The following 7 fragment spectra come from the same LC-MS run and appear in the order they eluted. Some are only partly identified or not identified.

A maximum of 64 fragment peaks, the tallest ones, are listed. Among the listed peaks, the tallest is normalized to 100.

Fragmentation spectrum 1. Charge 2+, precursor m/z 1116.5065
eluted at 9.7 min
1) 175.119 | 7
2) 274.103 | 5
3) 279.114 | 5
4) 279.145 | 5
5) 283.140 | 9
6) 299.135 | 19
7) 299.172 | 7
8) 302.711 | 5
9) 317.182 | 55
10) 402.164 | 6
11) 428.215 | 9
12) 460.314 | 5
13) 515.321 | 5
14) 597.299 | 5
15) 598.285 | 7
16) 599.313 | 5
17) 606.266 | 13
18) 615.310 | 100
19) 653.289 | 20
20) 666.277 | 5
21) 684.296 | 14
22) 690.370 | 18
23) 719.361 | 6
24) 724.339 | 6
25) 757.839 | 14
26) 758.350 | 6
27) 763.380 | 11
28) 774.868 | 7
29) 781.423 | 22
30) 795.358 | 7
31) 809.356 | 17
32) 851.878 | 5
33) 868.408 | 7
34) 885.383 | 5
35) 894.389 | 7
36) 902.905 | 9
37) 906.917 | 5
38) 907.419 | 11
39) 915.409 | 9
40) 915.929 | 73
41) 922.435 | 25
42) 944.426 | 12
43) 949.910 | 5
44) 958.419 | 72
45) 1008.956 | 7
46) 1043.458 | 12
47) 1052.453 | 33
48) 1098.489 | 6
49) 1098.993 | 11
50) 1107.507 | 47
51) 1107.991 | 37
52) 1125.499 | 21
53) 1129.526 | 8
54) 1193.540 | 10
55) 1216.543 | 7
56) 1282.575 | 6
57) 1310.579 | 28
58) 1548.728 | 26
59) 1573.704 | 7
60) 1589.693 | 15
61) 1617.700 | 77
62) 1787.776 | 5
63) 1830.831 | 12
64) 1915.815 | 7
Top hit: GASGEPGQP[Oxidation]GRDGQP[Oxidation]GHP[Oxidation]GQP[Oxidation]GK (speculative, 35%)
Matched peaks: 317.182 [y3] | 615.310 [y6] | 922.435 [y9] | 1107.507 [y11] | 1548.728 [y15] | 774.868 [y15 2+] | 1830.831 [y18] | 915.929 [y18 2+] | 1008.956 [y20 2+] | 402.164 [b5] | 684.296 [b8] | 1125.499 [b12] | 1310.579 [b14] | 1617.700 [b17] | 809.356 [b17 2+] | 1787.776 [b19] | 894.389 [b19 2+] | 1915.815 [b20] | 958.419 [b20 2+] | 1043.458 [b22 2+] | 299.172 [y3-H2O] | 428.215 [y4-NH3] | 598.285 [y6-NH3] | 906.917 [y18-H2O 2+] | 907.419 [y18-NH3 2+] | 666.277 [b8-H2O] | 885.383 [b19-H2O 2+] | 949.910 [b20-NH3 2+] | 1282.575 [a14] | 1107.991 [p-NH3 2+] | 274.103 [int SGE] | 283.140 [int PGQ] | 299.135 [int GQP[Oxidation]] | 606.266 [int P[Oxidation]GHP[Oxidation]GQ]

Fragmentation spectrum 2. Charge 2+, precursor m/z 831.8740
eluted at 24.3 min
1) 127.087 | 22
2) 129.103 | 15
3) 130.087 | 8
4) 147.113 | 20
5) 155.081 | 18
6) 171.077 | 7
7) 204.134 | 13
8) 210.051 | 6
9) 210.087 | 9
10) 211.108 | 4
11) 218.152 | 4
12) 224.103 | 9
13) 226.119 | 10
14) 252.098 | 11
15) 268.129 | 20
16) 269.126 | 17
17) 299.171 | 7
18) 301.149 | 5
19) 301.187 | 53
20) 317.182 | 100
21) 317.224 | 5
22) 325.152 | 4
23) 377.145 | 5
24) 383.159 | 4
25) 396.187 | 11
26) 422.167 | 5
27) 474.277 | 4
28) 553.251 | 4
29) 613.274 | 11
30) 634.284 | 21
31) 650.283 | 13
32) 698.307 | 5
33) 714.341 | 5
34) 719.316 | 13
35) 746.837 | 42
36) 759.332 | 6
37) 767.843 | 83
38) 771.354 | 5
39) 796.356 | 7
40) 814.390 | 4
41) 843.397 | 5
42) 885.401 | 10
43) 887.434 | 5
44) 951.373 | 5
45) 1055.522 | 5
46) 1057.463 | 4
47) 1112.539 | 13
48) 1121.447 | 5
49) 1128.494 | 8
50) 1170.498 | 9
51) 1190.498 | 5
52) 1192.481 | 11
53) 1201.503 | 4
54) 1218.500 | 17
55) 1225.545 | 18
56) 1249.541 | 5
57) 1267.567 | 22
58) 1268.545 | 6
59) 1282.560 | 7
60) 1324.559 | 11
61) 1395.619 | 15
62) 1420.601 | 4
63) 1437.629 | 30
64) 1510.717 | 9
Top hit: AGPP[Oxidation]GPP[Oxidation]GDNGPNGEP[Oxidation]GK (fair, 75%)
Matched peaks: 147.113 [y1] | 204.134 [y2] | 317.182 [y3] | 714.341 [y7] | 771.354 [y8] | 885.401 [y9] | 1057.463 [y11] | 1170.498 [y12] | 1267.567 [y13] | 634.284 [y13 2+] | 1324.559 [y14] | 1437.629 [y15] | 719.316 [y15 2+] | 767.843 [y16 2+] | 796.356 [y17 2+] | 226.119 [b3] | 396.187 [b5] | 129.103 [y1-H2O] | 130.087 [y1-NH3] | 299.171 [y3-H2O] | 1249.541 [y13-H2O] | 1420.601 [y15-NH3] | 759.332 [y16-NH3 2+] | 127.087 [int GP-CO] | 155.081 [int GP] | 171.077 [int P[Oxidation]G] | 211.108 [int PP[Oxidation]] | 268.129 [int GPP[Oxidation]] | 269.126 [int NGP] | 325.152 [int GPP[Oxidation]G] | 383.159 [int PP[Oxidation]GD]

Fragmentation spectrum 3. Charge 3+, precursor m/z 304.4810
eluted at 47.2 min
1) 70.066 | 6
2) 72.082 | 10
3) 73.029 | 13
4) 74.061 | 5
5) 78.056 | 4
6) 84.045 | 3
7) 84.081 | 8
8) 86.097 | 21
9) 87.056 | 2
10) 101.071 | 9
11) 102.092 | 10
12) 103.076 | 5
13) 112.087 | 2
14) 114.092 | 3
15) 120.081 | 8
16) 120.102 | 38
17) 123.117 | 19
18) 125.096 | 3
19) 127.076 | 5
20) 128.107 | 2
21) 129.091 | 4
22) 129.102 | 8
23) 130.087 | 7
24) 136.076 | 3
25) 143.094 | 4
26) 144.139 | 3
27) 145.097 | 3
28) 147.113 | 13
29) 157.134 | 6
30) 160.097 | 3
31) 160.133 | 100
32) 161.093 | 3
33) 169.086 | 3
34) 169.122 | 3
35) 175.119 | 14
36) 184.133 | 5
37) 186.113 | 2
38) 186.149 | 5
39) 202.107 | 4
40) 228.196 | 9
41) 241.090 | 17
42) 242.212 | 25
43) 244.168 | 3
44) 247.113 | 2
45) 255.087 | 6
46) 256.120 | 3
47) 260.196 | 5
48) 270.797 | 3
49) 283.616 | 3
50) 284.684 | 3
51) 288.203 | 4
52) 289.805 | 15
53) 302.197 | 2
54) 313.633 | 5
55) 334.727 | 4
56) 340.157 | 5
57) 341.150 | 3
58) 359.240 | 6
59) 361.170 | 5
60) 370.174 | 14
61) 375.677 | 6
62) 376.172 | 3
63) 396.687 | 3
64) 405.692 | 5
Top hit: TALDNAIR plus a calcium ion in place of two protons (+37.947 Da), site not determined (fair, 75%)
Matched peaks: 175.119 [y1] | 288.203 [y2] | 359.240 [y3] | 313.633 [y5 2+] | 370.174 [y6 2+] | 405.692 [y7 2+] | 270.797 [y7 3+] | 361.170 [y6-H2O 2+] | 396.687 [y7-H2O 2+] | 74.061 [a1] | 145.097 [a2] | 86.097 [imm L/I] | 87.056 [imm N] | 112.087 [imm R-NH3]

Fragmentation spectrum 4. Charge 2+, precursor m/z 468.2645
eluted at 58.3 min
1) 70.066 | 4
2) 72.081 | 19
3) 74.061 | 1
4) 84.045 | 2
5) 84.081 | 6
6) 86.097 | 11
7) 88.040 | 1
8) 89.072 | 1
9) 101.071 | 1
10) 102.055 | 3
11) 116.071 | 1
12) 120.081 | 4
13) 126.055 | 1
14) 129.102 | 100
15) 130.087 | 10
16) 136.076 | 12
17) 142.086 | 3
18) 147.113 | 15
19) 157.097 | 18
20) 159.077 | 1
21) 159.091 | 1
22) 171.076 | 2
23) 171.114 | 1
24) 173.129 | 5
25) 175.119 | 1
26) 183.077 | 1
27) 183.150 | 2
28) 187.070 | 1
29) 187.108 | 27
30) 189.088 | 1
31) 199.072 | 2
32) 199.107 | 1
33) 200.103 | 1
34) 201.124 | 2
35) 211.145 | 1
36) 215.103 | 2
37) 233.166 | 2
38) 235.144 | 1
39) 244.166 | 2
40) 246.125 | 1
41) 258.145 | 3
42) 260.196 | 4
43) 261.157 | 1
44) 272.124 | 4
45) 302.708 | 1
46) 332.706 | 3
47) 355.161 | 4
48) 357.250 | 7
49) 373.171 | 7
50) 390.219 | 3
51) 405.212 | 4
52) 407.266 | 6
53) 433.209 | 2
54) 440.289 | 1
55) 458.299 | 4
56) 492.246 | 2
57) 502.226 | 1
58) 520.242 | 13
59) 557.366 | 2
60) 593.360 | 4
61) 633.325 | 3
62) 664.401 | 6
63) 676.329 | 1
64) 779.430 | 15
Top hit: GVDAK[Carboxymethyl]FIK (fair, 75%)
Matched peaks: 147.113 [y1] | 260.196 [y2] | 407.266 [y3] | 664.401 [y5] | 332.706 [y5 2+] | 779.430 [y6] | 390.219 [y6 2+] | 157.097 [b2] | 272.124 [b3] | 676.329 [b6] | 130.087 [y1-NH3] | 129.102 [a2] | 159.077 [int DA-CO] | 187.070 [int DA] | 187.108 [int VD-CO] | 215.103 [int VD] | 258.145 [int AK[Carboxymethyl]] | 373.171 [int DAK[Carboxymethyl]] | 405.212 [int AK[Carboxymethyl]F] | 520.242 [int DAK[Carboxymethyl]F] | 72.081 [imm V] | 84.081 [imm K-NH3] | 86.097 [imm L/I] | 88.040 [imm D] | 120.081 [imm F]

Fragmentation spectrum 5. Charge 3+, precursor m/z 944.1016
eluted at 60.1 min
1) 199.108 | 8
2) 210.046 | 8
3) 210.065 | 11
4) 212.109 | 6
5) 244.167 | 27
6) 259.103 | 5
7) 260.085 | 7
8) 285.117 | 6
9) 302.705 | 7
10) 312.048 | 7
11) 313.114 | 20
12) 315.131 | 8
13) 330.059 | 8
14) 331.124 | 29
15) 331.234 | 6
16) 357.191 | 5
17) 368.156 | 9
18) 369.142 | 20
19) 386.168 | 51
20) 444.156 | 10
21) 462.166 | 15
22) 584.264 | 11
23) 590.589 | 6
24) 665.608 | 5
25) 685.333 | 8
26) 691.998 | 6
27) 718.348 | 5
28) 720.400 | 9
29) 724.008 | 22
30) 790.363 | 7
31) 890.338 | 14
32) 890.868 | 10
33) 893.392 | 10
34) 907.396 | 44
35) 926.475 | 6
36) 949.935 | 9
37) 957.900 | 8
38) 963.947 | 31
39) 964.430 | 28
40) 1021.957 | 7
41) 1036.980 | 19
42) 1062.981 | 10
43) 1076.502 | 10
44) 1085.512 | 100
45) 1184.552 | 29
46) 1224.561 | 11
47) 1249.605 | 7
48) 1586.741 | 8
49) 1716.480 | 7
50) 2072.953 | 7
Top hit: AGSDMPTPPNSTSPHQSESNSPEHLPK at M+1 (good, 90%)
Protein: La-related protein 1 (larp-1, D5MCN2)
Matched peaks: 244.167 [y2] | 720.400 [y6] | 1224.561 [y11] | 1586.741 [y14] | 2072.953 [y19] | 1036.980 [y19 2+] | 1085.512 [y20 2+] | 1184.552 [y22 2+] | 331.124 [b4] | 462.166 [b5] | 1076.502 [y20-H2O 2+] | 313.114 [b4-H2O] | 444.156 [b5-H2O] | 199.108 [int PT] | 260.085 [int GSD] | 386.168 [int SNSP] | 584.264 [int PPNSTS]

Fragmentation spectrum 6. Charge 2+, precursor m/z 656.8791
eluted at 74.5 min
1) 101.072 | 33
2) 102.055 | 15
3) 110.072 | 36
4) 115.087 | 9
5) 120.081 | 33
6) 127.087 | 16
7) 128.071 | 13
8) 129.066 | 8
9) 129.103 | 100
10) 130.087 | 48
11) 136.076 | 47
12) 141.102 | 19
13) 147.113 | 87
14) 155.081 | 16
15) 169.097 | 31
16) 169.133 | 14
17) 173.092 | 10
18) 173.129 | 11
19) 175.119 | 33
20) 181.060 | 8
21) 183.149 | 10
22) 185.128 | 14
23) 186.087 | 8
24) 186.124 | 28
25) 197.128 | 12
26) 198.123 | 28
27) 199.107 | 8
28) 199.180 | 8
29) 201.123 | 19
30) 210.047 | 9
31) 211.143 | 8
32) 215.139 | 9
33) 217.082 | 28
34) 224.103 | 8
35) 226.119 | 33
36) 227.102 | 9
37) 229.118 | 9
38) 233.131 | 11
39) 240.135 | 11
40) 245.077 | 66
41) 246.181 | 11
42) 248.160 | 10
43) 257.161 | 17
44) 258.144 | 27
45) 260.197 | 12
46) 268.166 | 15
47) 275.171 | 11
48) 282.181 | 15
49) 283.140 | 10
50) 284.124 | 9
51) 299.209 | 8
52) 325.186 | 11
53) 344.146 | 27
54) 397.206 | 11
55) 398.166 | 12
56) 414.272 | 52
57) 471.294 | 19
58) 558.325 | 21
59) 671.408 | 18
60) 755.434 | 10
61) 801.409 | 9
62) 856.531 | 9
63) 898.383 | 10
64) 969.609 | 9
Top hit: DEVLK[Carbamidomethyl]ISPVQK (good, 90%)
Protein: Small ribosomal subunit protein uS5 (rps-2, P51403)
Matched peaks: 147.113 [y1] | 275.171 [y2] | 471.294 [y4] | 558.325 [y5] | 671.408 [y6] | 856.531 [y7] | 969.609 [y8] | 245.077 [b2] | 344.146 [b3] | 755.434 [b6] | 129.103 [y1-H2O] | 130.087 [y1-NH3] | 257.161 [y2-H2O] | 258.144 [y2-NH3] | 217.082 [a2] | 325.186 [int PVQ] | 101.072 [imm Q] | 102.055 [imm E]

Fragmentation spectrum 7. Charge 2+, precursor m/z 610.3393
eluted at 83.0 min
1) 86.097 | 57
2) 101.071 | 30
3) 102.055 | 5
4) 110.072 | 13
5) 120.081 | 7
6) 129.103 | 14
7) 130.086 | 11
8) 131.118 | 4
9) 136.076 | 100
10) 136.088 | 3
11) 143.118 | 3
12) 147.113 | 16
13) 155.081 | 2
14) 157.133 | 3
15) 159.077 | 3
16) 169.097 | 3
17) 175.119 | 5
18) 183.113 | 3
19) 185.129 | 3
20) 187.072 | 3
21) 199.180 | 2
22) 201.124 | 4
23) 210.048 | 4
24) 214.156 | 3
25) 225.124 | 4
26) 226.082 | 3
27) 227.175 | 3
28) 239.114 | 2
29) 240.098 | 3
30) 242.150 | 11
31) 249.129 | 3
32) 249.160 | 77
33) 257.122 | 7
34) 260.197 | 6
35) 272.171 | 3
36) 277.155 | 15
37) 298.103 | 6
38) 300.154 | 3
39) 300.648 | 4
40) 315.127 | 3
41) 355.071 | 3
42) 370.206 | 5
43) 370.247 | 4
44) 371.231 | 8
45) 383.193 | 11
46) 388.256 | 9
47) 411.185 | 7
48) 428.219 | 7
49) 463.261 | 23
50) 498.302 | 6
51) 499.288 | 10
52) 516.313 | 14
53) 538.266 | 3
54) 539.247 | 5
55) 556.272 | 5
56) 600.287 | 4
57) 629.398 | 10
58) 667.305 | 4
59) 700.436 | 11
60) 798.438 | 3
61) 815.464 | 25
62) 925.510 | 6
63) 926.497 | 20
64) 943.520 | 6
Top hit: YLQN[Deamidated]AIQQLK (firm, 99%)
Protein: ATP synthase F(0) complex subunit B2, mitochondrial (asb-2, Q19126)
Matched peaks: 147.113 [y1] | 260.197 [y2] | 388.256 [y3] | 516.313 [y4] | 629.398 [y5] | 700.436 [y6] | 815.464 [y7] | 943.520 [y8] | 277.155 [b2] | 129.103 [y1-H2O] | 130.086 [y1-NH3] | 370.247 [y3-H2O] | 371.231 [y3-NH3] | 498.302 [y4-H2O] | 499.288 [y4-NH3] | 798.438 [y7-NH3] | 926.497 [y8-NH3] | 249.160 [a2] | 157.133 [int AI-CO] | 159.077 [int N[Deamidated]A-CO] | 185.129 [int AI] | 187.072 [int N[Deamidated]A] | 214.156 [int LQ-CO] | 242.150 [int LQ] | 257.122 [int QQ] | 300.154 [int N[Deamidated]AI] | 315.127 [int QN[Deamidated]A] | 370.206 [int IQQ] | 86.097 [imm L/I] | 101.071 [imm Q] | 136.076 [imm Y]

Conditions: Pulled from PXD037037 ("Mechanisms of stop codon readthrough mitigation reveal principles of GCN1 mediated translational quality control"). Organisms in this study: Caenorhabditis elegans and Homo sapiens. Proteins were cut into peptides with trypsin. The fragmentation method was HCD, and the measurements were made on Q Exactive HF.